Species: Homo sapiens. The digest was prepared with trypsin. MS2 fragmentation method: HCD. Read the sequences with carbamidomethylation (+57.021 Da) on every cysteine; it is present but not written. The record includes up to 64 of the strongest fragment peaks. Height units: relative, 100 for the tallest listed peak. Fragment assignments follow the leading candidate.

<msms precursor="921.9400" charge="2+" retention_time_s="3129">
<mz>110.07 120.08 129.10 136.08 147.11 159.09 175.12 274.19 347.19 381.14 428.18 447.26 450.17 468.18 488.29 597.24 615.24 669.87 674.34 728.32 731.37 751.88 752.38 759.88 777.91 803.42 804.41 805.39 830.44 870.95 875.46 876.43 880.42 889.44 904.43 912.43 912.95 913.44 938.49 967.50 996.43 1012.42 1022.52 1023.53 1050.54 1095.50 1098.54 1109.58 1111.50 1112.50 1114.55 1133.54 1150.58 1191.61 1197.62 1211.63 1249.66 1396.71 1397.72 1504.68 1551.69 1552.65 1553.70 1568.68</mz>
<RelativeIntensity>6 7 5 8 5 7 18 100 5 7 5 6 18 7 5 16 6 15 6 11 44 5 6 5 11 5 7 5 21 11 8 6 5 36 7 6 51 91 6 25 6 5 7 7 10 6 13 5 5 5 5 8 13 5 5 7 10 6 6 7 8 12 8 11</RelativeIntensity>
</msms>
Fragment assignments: 175.12 y1 +R, 274.19 y2 +V, 488.29 y4 +VD, 731.37 y7 +GGE, 830.44 y8 +V, 967.50 y9 +H, 1098.54 y10 +M, 1211.63 y11 +L, 751.88 y14²⁺ +GSF, 381.14 b4-NH3, 468.18 b5-NH3, 615.24 b6-NH3, 728.32 b7-NH3, 996.43 b9-NH3, 1095.50 b10-NH3, 1551.69 b15-H2O, 912.95 precursor-H2O²⁺, 913.44 precursor-NH3²⁺, 110.07 H immonium, 120.08 F immonium, 752.38 y14²⁺+i
What it could be:
1. QPDGSFLMHVGGEVDVR: 0.90
Precursor error: -4.1 ppm | Backbone bonds with an ion: 9 of 16 | Protein match: Protein farnesyltransferase subunit beta (FNTB, P49356) | Order not shown by the fragments: Q1-D3, G4-F6, G11-E13, V14-D15